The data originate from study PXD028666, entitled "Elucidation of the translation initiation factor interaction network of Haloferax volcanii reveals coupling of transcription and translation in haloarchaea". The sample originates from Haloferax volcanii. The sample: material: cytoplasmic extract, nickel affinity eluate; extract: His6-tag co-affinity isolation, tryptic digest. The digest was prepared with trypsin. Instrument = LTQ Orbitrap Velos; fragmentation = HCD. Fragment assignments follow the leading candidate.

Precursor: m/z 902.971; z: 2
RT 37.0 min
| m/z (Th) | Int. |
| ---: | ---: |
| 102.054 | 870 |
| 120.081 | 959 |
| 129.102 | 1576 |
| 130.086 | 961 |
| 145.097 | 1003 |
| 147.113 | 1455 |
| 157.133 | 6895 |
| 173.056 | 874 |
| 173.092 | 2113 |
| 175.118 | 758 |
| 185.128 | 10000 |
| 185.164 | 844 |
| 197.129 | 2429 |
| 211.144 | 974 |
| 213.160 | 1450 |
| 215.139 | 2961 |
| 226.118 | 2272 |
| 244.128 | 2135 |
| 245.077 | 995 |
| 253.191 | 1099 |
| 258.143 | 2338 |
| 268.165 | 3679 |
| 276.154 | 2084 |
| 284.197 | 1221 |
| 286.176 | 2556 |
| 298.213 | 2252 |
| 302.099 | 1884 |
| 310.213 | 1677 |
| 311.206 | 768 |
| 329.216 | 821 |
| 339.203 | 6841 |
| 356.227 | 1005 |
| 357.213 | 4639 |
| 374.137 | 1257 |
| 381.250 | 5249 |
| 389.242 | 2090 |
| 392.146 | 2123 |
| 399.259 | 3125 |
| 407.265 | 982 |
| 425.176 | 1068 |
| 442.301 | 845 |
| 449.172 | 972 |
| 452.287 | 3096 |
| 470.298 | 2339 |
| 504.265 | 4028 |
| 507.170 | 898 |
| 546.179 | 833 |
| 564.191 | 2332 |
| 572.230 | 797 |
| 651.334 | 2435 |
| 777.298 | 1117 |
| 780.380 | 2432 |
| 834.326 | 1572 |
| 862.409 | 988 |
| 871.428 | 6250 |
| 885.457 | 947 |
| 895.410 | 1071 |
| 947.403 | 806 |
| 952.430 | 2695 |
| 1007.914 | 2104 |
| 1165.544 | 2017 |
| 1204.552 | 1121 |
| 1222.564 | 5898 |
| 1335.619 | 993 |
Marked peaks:
| m/z | ion |
|---|---|
| 147.113 | y1+ +K |
| 276.154 | y2+ +E |
| 389.242 | y3+ +I |
| 504.265 | y4+ +D |
| 651.334 | y5+ +F |
| 780.380 | y6+ +E |
| 895.410 | y7+ +D |
| 952.430 | y8+ +G |
| 1165.544 | y11+ +GGV |
| 1222.564 | y12+ +G |
| 1335.619 | y13+ +I |
| 185.128 | b2+ +AL |
| 298.213 | b3+ +I |
| 399.259 | b4+ +T |
| 470.298 | b5+ +A |
| 129.102 | y1-H2O+ |
| 130.086 | y1-NH3+ |
| 258.143 | y2-H2O+ |
| 1204.552 | y12-H2O+ |
| 381.250 | b4-H2O+ |
| 452.287 | b5-H2O+ |
| 157.133 | a2+ |
| 442.301 | a5+ |
| 145.097 | internal TA-CO |
| 173.056 | internal GD |
| 173.092 | internal TA |
| 197.129 | internal IT-H2O |
| 215.139 | internal IT |
| 245.077 | internal DE |
| 268.165 | internal ITA-H2O |
| 286.176 | internal ITA |
| 302.099 | internal GDE |
| 374.137 | internal DEF-H2O |
| 392.146 | internal DEF |
| 507.170 | internal DEFD |
| 102.054 | imm. E |
| 120.081 | imm. F |
Assignment: ALITAIGGGVGDEFDIEK
Confidence: firm
Molecular formula: C80H129N19O28
Calculated monoisotopic mass: 1803.9254 Da
Matched intensity: 66%
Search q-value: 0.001
From protein: DNA gyrase subunit B (gyrB, D4GZ01)
Position in protein: 474-491
Taxon: Haloferax volcanii
Residues the ladder does not order: A1-L2, G8-V10